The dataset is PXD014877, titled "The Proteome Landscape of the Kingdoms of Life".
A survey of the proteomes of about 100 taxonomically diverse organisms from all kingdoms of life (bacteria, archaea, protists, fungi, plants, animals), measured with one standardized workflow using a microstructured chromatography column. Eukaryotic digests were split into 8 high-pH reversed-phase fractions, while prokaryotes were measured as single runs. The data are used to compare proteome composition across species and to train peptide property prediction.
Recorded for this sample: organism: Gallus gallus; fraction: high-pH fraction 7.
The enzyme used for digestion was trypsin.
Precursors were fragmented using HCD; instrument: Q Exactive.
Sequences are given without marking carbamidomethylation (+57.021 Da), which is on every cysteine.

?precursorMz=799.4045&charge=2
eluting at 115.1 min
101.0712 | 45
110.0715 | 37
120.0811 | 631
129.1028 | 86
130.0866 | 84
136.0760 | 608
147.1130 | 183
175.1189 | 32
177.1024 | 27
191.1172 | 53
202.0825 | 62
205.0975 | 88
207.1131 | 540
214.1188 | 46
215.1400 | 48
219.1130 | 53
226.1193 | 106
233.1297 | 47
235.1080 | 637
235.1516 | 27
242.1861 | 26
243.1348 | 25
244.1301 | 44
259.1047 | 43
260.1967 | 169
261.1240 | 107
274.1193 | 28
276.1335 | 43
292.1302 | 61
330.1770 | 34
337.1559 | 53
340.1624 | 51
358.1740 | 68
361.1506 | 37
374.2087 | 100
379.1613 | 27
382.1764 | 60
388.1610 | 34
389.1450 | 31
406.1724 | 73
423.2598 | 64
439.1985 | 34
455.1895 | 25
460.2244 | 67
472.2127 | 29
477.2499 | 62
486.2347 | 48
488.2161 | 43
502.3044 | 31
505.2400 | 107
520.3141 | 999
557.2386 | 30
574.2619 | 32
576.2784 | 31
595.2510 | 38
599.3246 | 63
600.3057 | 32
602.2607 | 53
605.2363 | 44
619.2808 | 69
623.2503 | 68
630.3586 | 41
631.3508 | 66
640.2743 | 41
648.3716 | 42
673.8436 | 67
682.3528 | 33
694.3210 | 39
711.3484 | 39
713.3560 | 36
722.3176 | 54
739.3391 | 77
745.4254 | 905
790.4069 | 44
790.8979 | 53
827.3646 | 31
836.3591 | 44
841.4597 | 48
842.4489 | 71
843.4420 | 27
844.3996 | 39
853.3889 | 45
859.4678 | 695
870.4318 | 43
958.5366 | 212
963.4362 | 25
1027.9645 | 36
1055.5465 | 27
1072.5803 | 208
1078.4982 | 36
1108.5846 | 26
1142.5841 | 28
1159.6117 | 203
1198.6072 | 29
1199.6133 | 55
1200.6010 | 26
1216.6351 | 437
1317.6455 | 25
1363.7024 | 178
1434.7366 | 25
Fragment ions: 101.07 [Imm-Q] | 120.08 [Imm-F] | 129.10 [y1-H2O] | 130.09 [y1-NH3] | 136.08 [Imm-Y] | 147.11 [y1] | 177.10 [internal-FG-CO] | 191.12 [internal-AF-CO] | 202.08 [internal-SN] | 205.10 [internal-FG] | 207.11 [a2] | 214.12 [internal-NV] | 219.11 [internal-AF] | 226.12 [internal-PQ] | 233.13 [internal-PY-CO] | 235.11 [b2] | 242.19 [y2-H2O] | 259.10 [internal-GSN] | 260.20 [y2] | 261.12 [internal-PY] | 274.12 [internal-FGS-H2O] | 276.13 [internal-AFG] | 292.13 [internal-FGS] | 340.16 [internal-NPQ] | 358.17 [internal-GSNV] | 374.21 [internal-PYL] | 382.18 [b3] | 406.17 [internal-FGSN] | 423.26 [y3] | 439.20 [b4] | 486.23 [internal-PQPY] | 502.30 [y4-H2O] | 520.31 [y4] | 600.31 [y11-NH3++] | 623.25 [b6-NH3] | 631.35 [y5-NH3] | 640.27 [b6] | 648.37 [y5] | 673.84 [y12-NH3++] | 682.35 [y12++] | 711.35 [a7] | 722.32 [b7-NH3] | 739.34 [b7] | 745.43 [y6] | 790.41 [prec-H2O++] | 790.90 [prec-NH3++] | 836.36 [b8-NH3] | 842.45 [y7-NH3] | 853.39 [b8] | 859.47 [y7] | 958.54 [y8] | 1055.55 [y9-NH3] | 1072.58 [y9] | 1078.50 [b10] | 1142.58 [y10-NH3] | 1159.61 [y10] | 1199.61 [y11-NH3] | 1216.64 [y11] | 1363.70 [y12] | 1434.74 [y13]
Shortlist:
#1 YAFGSNVNPQPYLK	99%
Modifications: none; Intensity explained: 85%; Bond coverage: 13 of 13; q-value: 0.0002; Order not shown by the fragments: none